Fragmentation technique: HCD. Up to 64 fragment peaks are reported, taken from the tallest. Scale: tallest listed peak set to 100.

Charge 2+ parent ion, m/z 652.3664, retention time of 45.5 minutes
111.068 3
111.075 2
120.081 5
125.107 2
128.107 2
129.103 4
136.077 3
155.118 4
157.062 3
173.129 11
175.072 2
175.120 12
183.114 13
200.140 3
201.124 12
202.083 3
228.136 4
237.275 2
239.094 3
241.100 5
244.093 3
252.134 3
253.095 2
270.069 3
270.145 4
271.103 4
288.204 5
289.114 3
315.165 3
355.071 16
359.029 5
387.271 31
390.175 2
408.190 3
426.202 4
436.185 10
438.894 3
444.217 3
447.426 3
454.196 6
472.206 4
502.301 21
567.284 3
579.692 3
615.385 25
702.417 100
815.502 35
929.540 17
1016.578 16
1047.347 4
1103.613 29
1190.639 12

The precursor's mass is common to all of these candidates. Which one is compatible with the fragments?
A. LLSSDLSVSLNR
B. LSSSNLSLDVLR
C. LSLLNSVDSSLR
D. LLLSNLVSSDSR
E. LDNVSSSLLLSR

(B)
b and y ions matched in the spectrum: 2 for A, 12 for B, 5 for C, 2 for D and 2 for E.

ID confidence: high, 99%
Peak assignments: internal SS-H2O = 157.062 | a2 = 173.129 | internal SS = 175.072 | y1 = 175.120 | b2-H2O = 183.114 | internal NL-CO = 200.140 | b2 = 201.124 | internal SN = 202.083 | internal NL = 228.136 | b3-H2O = 270.145 | internal SSN-H2O = 271.103 | y2 = 288.204 | internal SSN = 289.114 | internal SNL = 315.165 | y3 = 387.271 | b5-NH3 = 472.206 | y4 = 502.301 | y5 = 615.385 | y6 = 702.417 | y7 = 815.502 | y8 = 929.540 | y9 = 1016.578 | y10 = 1103.613 | y11 = 1190.639